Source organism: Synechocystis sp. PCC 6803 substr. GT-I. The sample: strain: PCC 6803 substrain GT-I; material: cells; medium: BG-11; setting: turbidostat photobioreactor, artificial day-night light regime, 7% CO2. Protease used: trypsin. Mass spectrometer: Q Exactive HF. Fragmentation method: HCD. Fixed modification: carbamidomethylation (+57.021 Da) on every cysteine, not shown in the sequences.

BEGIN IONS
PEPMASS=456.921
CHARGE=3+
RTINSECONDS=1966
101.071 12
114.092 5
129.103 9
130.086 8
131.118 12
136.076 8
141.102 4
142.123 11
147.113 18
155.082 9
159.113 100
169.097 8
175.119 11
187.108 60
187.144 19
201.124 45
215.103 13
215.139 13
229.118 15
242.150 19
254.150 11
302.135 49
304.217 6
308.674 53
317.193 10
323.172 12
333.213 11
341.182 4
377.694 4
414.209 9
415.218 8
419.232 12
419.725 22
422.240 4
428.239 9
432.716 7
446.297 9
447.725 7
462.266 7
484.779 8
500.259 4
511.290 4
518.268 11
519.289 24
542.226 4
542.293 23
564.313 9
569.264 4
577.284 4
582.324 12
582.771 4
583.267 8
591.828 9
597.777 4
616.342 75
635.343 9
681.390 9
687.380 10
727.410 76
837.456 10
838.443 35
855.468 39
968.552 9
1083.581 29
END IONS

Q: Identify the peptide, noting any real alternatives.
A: VSVDIQGSHLSVK 0.99

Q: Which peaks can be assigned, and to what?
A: 101.07 is imm(Q), 129.10 is y1-H2O, 130.09 is y1-NH3, 147.11 is y1, 159.11 is a2, 169.10 is b2-H2O, 187.11 is b2, 201.12 is LS internal, 215.10 is VD internal, 215.14 is y4-NH3++, 229.12 is DI internal, 242.15 is IQ internal, 302.14 is SVD internal, 333.21 is y3, 415.22 is SVDI internal, 419.23 is y8-H2O++, 419.73 is y8-NH3++, 428.24 is y8++, 446.30 is y4, 484.78 is y9++, 542.29 is y10++, 591.83 is y11++, 635.34 is y12++, 727.41 is y7, 837.46 is y8-H2O, 838.44 is y8-NH3, 855.47 is y8, 968.55 is y9, 1083.58 is y10

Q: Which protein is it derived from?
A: Large ribosomal subunit protein uL6 (rplF, P73306), residues 15 to 27.